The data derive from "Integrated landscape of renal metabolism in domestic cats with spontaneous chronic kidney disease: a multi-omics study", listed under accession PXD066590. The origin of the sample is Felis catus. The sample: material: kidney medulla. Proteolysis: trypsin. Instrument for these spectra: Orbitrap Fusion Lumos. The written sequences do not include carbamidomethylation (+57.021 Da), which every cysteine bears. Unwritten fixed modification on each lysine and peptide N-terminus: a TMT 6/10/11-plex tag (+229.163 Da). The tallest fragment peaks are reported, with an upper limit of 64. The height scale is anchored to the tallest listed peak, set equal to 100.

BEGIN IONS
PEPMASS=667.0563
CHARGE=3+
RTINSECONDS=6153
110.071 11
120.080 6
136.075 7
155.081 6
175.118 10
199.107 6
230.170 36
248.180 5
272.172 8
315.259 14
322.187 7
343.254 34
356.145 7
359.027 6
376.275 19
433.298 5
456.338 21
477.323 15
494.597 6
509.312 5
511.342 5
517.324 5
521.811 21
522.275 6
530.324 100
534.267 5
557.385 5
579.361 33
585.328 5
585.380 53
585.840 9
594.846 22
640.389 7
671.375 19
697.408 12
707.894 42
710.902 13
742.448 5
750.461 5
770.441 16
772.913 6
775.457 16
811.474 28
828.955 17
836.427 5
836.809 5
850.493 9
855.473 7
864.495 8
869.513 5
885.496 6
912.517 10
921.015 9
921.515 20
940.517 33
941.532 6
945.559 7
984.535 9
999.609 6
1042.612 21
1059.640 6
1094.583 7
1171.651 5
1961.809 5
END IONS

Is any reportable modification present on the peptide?
Modifications to report: none.

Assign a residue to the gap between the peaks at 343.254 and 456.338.
The step is 113.084; leucine or isoleucine (L/I) has residue mass 113.084 and matches it.

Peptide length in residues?
It has 16 residues.

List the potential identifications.
1. LLEPEEPGLGRPPLPR 99%

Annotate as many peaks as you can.
y10++ 530.324 | b3 585.380 | y13++ 707.894 | cleaved tag 230.170 | b1 343.254 | y5 579.361 | b6 940.517 | b5 811.474 | y11++ 594.846 | b2 456.338 | y10-NH3++ 521.811 | y10-NH3 1042.612 | y15++ 828.955 | y7-NH3 775.457 | a1 315.259 | b11++ 710.902 | y1 175.118 | a6 912.517 | y11-H2O++ 585.840 | b14++ 864.495 | y2 272.172 | y9-NH3 945.559 | b8 1094.583 | internal EPE 356.145 | internal PG 155.081 | y10 1059.640 | a3 557.385 | y11-NH3 1171.651

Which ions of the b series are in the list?
b1, b2, b3, b5, b6, b8, b11 and b14.

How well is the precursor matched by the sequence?
The m/z calculates to 667.0561, so the error is +0.3 ppm.

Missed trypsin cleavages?
Missed cleavages: none.